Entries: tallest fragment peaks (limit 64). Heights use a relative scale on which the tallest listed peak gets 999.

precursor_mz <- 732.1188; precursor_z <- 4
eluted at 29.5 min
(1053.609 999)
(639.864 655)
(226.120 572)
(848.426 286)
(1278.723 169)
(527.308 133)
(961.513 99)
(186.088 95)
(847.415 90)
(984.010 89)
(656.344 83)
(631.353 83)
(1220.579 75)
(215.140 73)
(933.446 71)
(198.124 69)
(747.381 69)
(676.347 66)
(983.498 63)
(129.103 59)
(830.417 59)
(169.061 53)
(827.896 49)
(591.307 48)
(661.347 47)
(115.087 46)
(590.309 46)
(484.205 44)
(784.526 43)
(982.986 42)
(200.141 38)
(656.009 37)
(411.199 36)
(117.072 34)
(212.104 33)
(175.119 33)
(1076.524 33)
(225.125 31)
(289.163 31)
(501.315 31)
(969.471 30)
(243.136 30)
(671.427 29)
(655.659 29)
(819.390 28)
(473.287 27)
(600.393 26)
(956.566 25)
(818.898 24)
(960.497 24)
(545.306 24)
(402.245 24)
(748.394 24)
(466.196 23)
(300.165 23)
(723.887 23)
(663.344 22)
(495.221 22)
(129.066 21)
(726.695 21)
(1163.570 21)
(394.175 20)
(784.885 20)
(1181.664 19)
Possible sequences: {"VM[Oxidation]DKTPFKEYSPQSPNVITAMQLER": "90%"}
Calculated mass: 2924.4412 Da | Error: +1.7 ppm | Bonds covered: 8 of 24
Peaks accounted for:
| m/z | ion |
|---|---|
| 175.119 | y1 |
| 545.306 | y4 |
| 655.659 | b17+++ |
| 676.347 | y5 |
| 747.381 | y6 |
| 818.898 | b14-H2O++ |
| 819.390 | b14-NH3++ |
| 827.896 | b14++ |
| 830.417 | y7-H2O |
| 848.426 | y7 |
| 933.446 | b16++ |
| 961.513 | y8 |
| 982.986 | b17++ |

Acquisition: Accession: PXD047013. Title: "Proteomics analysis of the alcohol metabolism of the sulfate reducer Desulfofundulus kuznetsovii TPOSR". Sample: Desulfofundulus sp. TPOSR. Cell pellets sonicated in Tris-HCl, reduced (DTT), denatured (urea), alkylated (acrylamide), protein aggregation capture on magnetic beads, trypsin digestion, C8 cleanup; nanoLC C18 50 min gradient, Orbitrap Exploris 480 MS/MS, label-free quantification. The sample was digested using trypsin. MS/MS on Orbitrap Exploris 480, fragmentation by HCD.